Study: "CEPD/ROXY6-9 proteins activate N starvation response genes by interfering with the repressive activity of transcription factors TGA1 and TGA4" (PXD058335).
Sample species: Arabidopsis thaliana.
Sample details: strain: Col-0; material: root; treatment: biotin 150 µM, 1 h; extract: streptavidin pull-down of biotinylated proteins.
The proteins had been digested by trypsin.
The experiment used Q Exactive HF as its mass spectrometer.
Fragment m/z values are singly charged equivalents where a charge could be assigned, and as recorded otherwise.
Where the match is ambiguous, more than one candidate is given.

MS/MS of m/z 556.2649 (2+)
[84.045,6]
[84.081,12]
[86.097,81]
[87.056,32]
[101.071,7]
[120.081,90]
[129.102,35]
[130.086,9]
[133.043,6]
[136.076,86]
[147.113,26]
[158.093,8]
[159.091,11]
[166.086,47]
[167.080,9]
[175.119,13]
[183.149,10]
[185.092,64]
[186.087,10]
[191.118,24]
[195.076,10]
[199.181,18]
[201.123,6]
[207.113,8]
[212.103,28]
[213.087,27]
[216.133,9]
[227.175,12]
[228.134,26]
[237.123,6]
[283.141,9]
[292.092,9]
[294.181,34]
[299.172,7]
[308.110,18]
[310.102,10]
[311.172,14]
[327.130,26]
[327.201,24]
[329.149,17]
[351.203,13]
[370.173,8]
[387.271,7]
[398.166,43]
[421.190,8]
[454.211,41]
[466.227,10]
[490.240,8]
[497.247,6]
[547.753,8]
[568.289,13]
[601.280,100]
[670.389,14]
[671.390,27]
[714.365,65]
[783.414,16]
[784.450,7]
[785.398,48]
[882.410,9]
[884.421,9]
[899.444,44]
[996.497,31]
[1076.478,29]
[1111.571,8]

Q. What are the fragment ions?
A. 601.280 -> y(4), 120.081 -> imm F, 86.097 -> imm L/I, 714.365 -> y(5), 185.092 -> a(2), 785.398 -> y(6), 899.444 -> y(7), 398.166 -> b(4), 454.211 -> y(3), 129.102 -> y(1)-H2O, 294.181 -> y(2), 87.056 -> imm N, 996.497 -> y(8), 212.103 -> int. PN, 213.087 -> b(2), 147.113 -> y(1), 327.130 -> b(3), 84.081 -> imm K-NH3, 186.087 -> int. NA, 310.102 -> b(3)-NH3, 195.076 -> b(2)-H2O, 283.141 -> int. PNA, 882.410 -> y(7)-NH3, 130.086 -> y(1)-NH3, 158.093 -> int. NA-CO, 490.240 -> y(8)-NH3++, 547.753 -> p-NH3++, 421.190 -> int. IFC[+57.0215], 370.173 -> a(4), 299.172 -> int. NAI, 133.043 -> imm C(cam)

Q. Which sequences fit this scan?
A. DPNAIFC[+57.0215]FK, near certain

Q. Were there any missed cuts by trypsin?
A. None present.

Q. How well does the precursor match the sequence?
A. m/z (calc) = 556.2657; error = -1.4 ppm.

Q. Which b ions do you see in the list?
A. b2, b3 and b4.

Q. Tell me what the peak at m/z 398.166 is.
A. The peak at m/z 398.166 is assigned to b(4), which represents the first 4 residues (DPNA), charge 1+.